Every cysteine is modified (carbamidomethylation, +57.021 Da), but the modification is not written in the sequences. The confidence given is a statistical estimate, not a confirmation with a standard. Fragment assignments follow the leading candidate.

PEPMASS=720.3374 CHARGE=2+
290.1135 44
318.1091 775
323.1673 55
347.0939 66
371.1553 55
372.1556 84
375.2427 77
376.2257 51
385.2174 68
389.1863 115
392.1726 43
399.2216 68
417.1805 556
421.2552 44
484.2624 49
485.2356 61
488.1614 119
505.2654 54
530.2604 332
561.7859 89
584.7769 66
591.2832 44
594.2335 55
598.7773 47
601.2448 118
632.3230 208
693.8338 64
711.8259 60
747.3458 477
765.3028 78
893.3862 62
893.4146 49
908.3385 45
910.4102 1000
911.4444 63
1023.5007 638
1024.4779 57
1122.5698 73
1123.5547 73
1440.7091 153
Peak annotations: {"y7": 910.4102, "b3": 318.1091, "y8": 1023.5007, "b4": 417.1805, "y6": 747.3458, "b5": 530.2604, "y5": 632.3230, "int DEEN": 488.1614, "a4": 389.1863, "y9(2+)": 561.7859, "y9": 1122.5698, "y7-NH3": 893.3862, "prec-NH3(2+)": 711.8259, "int EVIY": 505.2654, "a3": 290.1135}
Ranked matches: {"GMEVIYDEENLK": "90%"}
Modified residues: none; Calculated mass: 1438.6650 Da; Mass error: -3.3 ppm; Matched intensity: 74%; Cleavages seen: 5 of 11; Neutral mass: 1438.660 Da; Residues whose order the peaks leave open: G1-E3, E8-K12

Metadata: The sample analysed here came from Akkermansia muciniphila ATCC BAA-835. Sample details: strain: ATCC BAA-835; treatment: monoculture; medium: BHI base medium; material: cell pellet; time: 24 h. For digestion, trypsin was used. Instrument used: timsTOF Pro.